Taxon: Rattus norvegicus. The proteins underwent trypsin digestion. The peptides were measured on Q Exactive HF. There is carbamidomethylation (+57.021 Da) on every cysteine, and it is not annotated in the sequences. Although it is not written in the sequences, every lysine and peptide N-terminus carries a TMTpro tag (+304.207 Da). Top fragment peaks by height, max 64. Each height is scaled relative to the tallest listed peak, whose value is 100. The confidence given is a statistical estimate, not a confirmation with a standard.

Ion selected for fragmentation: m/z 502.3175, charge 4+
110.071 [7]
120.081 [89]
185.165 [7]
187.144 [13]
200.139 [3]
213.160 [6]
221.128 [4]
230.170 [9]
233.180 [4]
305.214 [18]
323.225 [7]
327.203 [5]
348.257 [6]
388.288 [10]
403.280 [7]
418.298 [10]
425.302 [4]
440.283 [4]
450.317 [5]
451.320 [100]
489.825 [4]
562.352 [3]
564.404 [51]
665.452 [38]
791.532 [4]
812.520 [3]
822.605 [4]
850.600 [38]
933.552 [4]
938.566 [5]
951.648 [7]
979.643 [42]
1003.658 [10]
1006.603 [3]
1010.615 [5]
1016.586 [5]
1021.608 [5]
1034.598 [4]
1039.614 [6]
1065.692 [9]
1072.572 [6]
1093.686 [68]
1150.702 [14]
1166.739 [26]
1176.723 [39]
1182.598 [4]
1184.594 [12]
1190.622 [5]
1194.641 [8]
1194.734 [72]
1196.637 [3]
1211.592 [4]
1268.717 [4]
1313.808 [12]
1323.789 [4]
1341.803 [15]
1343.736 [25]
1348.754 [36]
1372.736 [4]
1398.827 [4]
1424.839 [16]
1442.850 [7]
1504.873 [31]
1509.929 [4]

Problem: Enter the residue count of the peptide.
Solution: Residues: 9.

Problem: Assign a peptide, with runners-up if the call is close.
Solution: LKENTFTIK 0.99

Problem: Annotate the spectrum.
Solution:
- 120.081: F immonium
- 305.214: intact tag
- 418.298: b1
- 451.320: y1
- 562.352: internal KE
- 564.404: y2
- 665.452: y3
- 812.520: y4
- 822.605: a2
- 850.600: b2
- 951.648: a3
- 979.643: b3
- 1065.692: a4
- 1093.686: b4
- 1166.739: a5
- 1176.723: b5-H2O
- 1194.734: b5
- 1313.808: a6
- 1323.789: b6-H2O
- 1341.803: b6
- 1424.839: b7-H2O
- 1442.850: b7

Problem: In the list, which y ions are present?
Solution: y1, y2, y3 and y4.

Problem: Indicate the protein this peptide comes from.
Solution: Elongator complex protein 2 (Elp2, Q496Z0), residues 254 to 262.